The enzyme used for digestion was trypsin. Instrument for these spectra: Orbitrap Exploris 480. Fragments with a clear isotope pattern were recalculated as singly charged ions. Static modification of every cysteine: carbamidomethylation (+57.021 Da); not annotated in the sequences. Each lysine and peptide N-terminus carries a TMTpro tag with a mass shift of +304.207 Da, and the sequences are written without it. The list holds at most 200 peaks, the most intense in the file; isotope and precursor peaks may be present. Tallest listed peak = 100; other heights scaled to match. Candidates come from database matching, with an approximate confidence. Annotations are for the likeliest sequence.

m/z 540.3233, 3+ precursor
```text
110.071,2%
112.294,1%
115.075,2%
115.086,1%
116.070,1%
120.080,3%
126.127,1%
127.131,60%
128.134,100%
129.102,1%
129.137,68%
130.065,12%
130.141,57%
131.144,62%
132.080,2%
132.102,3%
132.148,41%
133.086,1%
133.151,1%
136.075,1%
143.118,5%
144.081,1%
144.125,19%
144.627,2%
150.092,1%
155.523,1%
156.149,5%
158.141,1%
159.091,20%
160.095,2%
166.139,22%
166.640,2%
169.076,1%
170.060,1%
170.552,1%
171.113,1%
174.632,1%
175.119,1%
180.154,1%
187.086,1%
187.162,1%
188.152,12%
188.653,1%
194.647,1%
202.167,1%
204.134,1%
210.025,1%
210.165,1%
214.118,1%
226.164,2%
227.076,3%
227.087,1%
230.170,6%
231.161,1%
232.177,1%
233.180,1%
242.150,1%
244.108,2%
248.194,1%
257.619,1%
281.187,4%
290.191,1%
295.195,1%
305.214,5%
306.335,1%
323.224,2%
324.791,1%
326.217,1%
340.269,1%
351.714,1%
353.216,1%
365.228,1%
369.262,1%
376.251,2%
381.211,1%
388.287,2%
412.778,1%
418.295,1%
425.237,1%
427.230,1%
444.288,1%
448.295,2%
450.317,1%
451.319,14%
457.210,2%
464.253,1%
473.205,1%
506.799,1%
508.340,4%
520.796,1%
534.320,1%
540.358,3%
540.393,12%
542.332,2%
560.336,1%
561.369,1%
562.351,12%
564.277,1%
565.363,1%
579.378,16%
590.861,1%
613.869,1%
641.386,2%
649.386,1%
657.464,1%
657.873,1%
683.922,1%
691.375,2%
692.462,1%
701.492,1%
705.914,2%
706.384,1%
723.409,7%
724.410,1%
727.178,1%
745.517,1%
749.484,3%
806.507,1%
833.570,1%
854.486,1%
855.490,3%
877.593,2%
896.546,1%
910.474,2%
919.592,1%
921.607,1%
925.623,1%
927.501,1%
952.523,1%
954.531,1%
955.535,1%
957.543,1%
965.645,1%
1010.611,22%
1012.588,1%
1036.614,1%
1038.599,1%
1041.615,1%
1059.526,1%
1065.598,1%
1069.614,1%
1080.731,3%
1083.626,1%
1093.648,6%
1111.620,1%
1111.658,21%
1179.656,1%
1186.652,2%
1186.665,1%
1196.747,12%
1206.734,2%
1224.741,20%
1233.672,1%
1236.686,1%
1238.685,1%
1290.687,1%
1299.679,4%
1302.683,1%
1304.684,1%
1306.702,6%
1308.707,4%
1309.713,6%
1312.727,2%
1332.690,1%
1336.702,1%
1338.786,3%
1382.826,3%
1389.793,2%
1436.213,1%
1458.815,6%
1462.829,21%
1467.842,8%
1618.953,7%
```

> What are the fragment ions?
451.319 y_1
226.164 y_1(2+)
508.340 y_2
579.378 y_3
290.191 y_3(2+)
692.462 y_4
749.484 y_5
896.546 y_6
231.161 b_1(2+)
723.409 b_3
927.501 b_5
464.253 b_5(2+)
520.796 b_6(2+)
1111.620 b_7
561.369 y_3-18
562.351 y_3-17
706.384 b_3-17
427.230 b_4-17(2+)
910.474 b_5-17
1083.626 a_7
534.320 precursor-18(3+)
1618.953 precursor
120.080 imm(F)
305.214 cleaved tag
126.127 reporter
127.131 reporter
128.134 reporter
129.137 reporter
130.141 reporter
131.144 reporter
132.148 reporter
133.151 reporter
724.410 b_3 13C

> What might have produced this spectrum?
  RFDFGLAGK, high, 99%